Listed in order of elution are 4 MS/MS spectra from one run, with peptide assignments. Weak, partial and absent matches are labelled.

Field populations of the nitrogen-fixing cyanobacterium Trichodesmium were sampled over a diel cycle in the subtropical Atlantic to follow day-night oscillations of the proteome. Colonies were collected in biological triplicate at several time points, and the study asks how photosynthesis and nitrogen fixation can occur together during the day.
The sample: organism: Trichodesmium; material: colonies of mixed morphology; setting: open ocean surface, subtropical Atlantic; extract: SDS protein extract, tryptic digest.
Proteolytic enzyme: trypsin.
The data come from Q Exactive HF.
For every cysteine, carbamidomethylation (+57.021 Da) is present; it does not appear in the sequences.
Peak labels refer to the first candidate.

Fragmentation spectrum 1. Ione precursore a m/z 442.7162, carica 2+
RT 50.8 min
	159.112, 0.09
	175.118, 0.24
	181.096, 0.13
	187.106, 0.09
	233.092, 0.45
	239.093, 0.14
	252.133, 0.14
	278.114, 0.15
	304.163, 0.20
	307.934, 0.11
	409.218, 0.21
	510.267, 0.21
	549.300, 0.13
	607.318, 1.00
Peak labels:
* 175.118 = y1 +R
* 409.218 = y3 +AY
* 510.267 = y4 +T
* 607.318 = y5 +P
* 304.163 = y5(2+)
* 278.114 = b2 +YN
ID: YNPTAYR
Match probability: 75%
Close rivals: something else (prob. 25%)

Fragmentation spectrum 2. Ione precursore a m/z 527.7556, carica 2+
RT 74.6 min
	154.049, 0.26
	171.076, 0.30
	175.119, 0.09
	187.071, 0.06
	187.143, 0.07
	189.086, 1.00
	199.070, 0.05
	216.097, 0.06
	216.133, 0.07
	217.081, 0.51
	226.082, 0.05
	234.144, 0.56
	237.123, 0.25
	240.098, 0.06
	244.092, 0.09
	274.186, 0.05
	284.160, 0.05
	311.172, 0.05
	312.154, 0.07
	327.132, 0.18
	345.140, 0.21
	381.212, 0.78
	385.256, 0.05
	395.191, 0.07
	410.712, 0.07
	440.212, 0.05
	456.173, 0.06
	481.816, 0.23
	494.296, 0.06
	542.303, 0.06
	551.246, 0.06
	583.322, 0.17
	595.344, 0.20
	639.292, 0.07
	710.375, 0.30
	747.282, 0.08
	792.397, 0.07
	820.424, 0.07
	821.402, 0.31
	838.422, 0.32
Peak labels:
* 234.144 = y2 +SK
* 381.212 = y3 +F
* 494.296 = y4 +I
* 595.344 = y5 +T
* 710.375 = y6 +D
* 838.422 = y7 +Q
* 217.081 = b2 +SE
* 345.140 = b3 +Q
* 216.133 = y2-H2O
* 820.424 = y7-H2O
* 821.402 = y7-NH3
* 410.712 = y7-H2O(2+)
* 199.070 = b2-H2O
* 327.132 = b3-H2O
* 189.086 = a2
* 216.097 = internal QD-CO
* 244.092 = internal QD
ID: SEQDTIFSK
Match probability: 95%
Molecular formula: C45H71N11O18

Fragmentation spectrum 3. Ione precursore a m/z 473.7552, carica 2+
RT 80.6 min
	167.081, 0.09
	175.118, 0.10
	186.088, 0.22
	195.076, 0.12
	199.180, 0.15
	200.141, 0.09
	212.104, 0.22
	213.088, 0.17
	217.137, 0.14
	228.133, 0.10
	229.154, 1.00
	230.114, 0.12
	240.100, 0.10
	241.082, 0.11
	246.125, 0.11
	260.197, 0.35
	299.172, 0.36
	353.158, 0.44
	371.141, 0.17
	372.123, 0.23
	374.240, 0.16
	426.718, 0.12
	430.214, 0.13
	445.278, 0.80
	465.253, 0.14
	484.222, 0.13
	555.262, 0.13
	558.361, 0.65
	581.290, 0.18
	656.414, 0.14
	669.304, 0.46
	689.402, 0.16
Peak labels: no ion series assigned
ID: no reliable match

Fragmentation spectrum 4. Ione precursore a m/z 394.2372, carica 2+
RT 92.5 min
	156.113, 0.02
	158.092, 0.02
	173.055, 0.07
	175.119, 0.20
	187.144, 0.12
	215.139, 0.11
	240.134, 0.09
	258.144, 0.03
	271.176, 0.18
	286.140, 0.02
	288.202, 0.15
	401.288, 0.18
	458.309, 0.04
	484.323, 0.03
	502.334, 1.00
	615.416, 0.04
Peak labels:
* 175.119 = y1 +R
* 288.202 = y2 +I
* 401.288 = y3 +I
* 502.334 = y4 +T
* 615.416 = y5 +L
* 173.055 = b2 +DG
* 286.140 = b3 +L
* 158.092 = y1-NH3
* 271.176 = y2-NH3
* 484.323 = y4-H2O
* 258.144 = a3
* 187.144 = internal LT-CO
* 215.139 = internal LT
ID: DGLTIIR
Match probability: 80%
Close rivals: DGITLIR (prob. 10%)